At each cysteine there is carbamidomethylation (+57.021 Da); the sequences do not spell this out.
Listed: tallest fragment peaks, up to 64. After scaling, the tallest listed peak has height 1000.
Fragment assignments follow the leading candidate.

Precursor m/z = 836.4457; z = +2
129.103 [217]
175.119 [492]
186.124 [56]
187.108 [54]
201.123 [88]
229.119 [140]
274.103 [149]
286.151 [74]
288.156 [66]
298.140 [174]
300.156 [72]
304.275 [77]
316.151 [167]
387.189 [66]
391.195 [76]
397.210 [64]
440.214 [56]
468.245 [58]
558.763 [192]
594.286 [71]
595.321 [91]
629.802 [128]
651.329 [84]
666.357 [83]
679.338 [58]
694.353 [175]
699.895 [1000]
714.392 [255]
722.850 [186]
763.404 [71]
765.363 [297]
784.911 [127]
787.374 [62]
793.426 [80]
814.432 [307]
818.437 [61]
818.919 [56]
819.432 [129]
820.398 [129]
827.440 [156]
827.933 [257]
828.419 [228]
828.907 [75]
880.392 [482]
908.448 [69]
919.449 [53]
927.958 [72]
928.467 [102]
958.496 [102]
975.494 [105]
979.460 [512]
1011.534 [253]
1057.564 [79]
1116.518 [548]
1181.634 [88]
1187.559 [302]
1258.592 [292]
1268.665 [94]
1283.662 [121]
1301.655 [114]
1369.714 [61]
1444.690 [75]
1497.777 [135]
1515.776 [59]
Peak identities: 175.12 = y(1)+, 714.39 = y(7)+, 699.90 = y(14)++, 274.10 = b(3)+, 387.19 = b(4)+, 958.50 = b(10)+, 1369.71 = b(15)+, 1497.78 = b(16)+, 286.15 = y(2)-NH3+, 1011.53 = y(10)-NH3+, 1181.63 = y(12)-NH3+, 1268.67 = y(13)-NH3+, 827.44 = precursor-H2O++, 827.93 = precursor-NH3++, 298.14 = int(DLS-H2O), 316.15 = int(DLS)
Rank 1: TGDLSGIGTRPGSAVQR
Match probability: 0.90
Formula: C68H118N24O25
Theoretical neutral mass: 1670.8700 Da
Error: +4.1 ppm
Share of listed intensity explained: 34%
Bond coverage: 5 of 16
Source protein: Uncharacterized protein (TGGT1_305510, S7VQK6)
Position in protein: 74-90
Organism: Toxoplasma gondii
Measured neutral mass: 1670.877 Da
Order taken from the database: T1-D3, S5-R10, P11-V15

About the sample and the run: Sampled organism(s): Toxoplasma gondii GT1. The sample: material: tachyzoites. Proteins were digested with trypsin. The data come from Q Exactive.